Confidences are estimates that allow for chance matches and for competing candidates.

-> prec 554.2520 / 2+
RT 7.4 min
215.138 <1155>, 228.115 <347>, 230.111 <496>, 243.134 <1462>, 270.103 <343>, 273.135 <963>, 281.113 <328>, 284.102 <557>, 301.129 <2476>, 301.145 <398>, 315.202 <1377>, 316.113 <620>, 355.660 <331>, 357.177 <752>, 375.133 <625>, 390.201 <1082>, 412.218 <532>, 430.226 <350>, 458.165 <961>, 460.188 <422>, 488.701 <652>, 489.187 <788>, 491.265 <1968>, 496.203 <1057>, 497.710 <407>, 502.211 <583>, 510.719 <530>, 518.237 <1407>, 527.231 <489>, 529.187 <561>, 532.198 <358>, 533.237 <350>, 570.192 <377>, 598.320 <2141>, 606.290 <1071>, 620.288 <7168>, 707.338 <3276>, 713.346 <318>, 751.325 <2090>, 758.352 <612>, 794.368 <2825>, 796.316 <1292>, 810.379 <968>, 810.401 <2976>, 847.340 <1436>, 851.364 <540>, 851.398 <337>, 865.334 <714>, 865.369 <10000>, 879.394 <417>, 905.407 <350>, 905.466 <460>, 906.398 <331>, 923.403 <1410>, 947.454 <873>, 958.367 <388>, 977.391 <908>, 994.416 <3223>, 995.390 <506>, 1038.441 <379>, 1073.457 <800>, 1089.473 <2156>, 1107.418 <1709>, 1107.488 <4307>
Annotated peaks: a2 (215.138) | b2 (243.134) | b3 (357.177) | int. ENM (375.133) | y3 (390.201) | y8-18(2+) (488.701) | y8(2+) (497.710) | y4-17 (502.211) | y5 (620.288) | y6 (751.325) | y7 (865.369) | y8-17 (977.391) | y8 (994.416)
Peptide call: IENMTENEK
Estimated probability: 0.99
Modified residues: none; Molecular formula: C44H74N12O19S; Error: -1.8 ppm; Share of listed intensity explained: 37%; Cleavages seen: 5 of 8; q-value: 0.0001; Protein's organism: Saccharomyces cerevisiae; Precursor neutral mass: 1106.489 Da; Order not shown by the fragments: T5-E6, N7-K9
Further peaks fit a co-eluting peptide: ADESTDGGMVK, 2+, precursor 555.24. Ions: b3 (316.113) | y5 (491.265) | y6 (606.290) | y7 (707.338) | y8 (794.368) | y10 (1038.441)

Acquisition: The sample was obtained from Saccharomyces cerevisiae. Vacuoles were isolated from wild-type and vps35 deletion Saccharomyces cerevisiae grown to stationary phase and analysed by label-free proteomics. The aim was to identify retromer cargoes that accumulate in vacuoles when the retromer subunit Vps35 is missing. Isolated vacuoles digested with the iST kit; label-free DDA-PASEF on a timsTOF Pro; searched against UniProt yeast with PEAKS Studio X at 1% FDR. Sample conditions: strain: BY4741; material: isolated vacuoles; genotype: vps35 deletion; time: stationary phase. The peptides result from digestion with trypsin. Which instrument? timsTOF Pro.